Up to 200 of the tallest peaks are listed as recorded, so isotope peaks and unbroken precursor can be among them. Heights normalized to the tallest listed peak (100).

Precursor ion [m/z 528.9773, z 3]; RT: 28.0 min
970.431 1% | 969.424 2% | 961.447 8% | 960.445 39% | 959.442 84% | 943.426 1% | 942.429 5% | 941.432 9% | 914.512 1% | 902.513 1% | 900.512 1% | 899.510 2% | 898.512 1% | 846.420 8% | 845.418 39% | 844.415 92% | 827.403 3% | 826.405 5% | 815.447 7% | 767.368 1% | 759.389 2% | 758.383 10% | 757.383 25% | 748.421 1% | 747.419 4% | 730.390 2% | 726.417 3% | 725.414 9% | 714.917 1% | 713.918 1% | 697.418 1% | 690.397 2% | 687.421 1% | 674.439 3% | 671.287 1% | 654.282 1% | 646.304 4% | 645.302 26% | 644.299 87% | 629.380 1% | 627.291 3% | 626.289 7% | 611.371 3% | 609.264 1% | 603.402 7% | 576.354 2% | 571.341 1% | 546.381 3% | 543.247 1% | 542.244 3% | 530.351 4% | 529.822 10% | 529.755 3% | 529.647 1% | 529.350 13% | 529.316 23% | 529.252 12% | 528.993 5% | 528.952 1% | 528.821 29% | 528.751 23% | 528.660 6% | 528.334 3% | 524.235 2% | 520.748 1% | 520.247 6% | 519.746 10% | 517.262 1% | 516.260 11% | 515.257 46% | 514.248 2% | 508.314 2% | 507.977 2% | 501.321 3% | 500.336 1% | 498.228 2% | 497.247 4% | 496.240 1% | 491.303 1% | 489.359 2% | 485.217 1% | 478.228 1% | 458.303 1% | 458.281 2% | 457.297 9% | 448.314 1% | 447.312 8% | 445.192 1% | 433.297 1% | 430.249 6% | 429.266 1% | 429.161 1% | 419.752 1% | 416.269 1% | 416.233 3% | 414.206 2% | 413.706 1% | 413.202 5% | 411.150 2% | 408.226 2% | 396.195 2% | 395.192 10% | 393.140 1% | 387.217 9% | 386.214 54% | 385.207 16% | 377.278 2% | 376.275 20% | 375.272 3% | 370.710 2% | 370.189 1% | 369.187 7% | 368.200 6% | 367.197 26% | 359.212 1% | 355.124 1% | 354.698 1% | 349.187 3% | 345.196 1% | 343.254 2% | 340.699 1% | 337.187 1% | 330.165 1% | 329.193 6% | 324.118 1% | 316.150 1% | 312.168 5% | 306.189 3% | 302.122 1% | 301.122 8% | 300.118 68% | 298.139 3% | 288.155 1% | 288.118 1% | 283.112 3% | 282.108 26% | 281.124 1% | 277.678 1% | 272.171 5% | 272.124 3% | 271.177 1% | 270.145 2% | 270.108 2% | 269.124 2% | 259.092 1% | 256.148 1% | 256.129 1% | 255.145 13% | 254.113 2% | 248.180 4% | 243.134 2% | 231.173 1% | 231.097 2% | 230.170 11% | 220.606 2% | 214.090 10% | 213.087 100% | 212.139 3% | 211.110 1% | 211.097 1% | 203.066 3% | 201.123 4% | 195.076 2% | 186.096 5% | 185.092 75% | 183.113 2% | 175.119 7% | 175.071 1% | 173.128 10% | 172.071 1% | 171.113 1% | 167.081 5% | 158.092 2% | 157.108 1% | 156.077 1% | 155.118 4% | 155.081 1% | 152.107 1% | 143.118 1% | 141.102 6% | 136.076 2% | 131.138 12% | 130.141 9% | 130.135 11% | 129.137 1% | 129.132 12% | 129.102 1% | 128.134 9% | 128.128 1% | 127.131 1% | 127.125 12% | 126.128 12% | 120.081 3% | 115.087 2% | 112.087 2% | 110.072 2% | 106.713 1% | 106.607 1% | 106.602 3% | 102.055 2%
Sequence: [TMT6plex]-INPGNIGNEAK[TMT6plex] - 90%
PTMs: a TMT 6/10/11-plex tag on the N-terminus and a TMT 6/10/11-plex tag on K11 | Monoisotopic mass: 1583.9037 Da | Backbone bonds with an ion: 9 of 10 | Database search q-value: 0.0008 | Order not fixed by the main ion series: P3-G4
Peaks accounted for:
imm(E)	102.055
reporter	126.128
reporter	127.125
reporter	127.131
reporter	128.128
reporter	128.134
reporter	129.132
reporter	129.137
reporter	130.135
reporter	130.141
reporter	131.138
tag ion	230.170
tag ion M+1	231.173
y4-17^2	337.187
b1	343.254
y1	376.275
y1 M+1	377.278
y2	447.312
y2 M+1	448.314
b2	457.297
b2 M+1	458.303
y3	576.354
b4	611.371
y4	690.397
a5	697.418
b5	725.414
b5 M+1	726.417
y5-17	730.390
y5	747.419
y5 M+1	748.421

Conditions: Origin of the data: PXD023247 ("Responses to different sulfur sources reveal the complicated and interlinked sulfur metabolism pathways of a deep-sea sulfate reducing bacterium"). Source species: Oceanidesulfovibrio marinus. The sample: run type: fraction series; strain: CS1; material: cells. The peptides come from proteins digested with trypsin. Spectra were recorded on Q Exactive Plus using HCD fragmentation.